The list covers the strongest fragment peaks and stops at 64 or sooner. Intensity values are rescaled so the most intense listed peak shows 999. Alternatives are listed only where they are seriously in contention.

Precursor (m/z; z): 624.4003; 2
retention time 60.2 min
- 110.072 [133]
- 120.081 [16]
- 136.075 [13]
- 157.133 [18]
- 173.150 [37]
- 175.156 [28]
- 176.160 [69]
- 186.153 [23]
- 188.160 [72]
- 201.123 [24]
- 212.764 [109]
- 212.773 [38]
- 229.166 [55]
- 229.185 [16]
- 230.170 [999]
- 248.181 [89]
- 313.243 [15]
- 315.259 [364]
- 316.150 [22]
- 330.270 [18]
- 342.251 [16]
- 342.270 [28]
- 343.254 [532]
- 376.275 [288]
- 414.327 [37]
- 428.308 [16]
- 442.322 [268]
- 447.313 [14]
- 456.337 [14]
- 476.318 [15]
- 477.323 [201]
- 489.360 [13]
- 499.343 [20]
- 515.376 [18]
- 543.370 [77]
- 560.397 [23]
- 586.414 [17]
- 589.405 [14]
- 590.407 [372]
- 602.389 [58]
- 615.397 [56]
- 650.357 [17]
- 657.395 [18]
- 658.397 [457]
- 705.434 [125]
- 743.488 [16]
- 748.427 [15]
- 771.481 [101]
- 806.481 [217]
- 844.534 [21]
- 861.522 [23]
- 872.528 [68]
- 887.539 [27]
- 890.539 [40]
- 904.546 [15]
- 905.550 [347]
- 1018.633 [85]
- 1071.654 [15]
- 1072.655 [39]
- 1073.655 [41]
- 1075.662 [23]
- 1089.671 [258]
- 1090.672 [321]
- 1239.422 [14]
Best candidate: (tmt)-IVTDLTK(tmt) 0.80; alternatively (tmt)-LVTDLTK(tmt) 0.20
The I/L forms fit the peaks equally well.
Measured neutral mass: 1246.786 Da
Labelled peaks, taking the likeliest candidate:
- 201.123: int(VT)
- 230.170: tag ion
- 315.259: a1
- 316.150: int(VTD)
- 343.254: b1
- 376.275: y1
- 414.327: a2
- 442.322: b2
- 477.323: y2
- 515.376: a3
- 543.370: b3
- 590.407: y3
- 615.397: parent-H2O^2+
- 658.397: b4
- 705.434: y4
- 743.488: a5
- 771.481: b5
- 806.481: y5
- 844.534: a6
- 872.528: b6
- 887.539: y6-H2O
- 905.550: y6

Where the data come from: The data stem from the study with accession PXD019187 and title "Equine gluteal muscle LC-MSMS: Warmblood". The sample is from Equus caballus. Recorded for this sample: strain: Warmblood; material: gluteus medius muscle; mixed groups: myofibrillar myopathy and control horses in one TMT10 set; extract: RIPA buffer protein extract, tryptic peptides. The peptides come from proteins digested with trypsin. These spectra were measured on Q Exactive HF.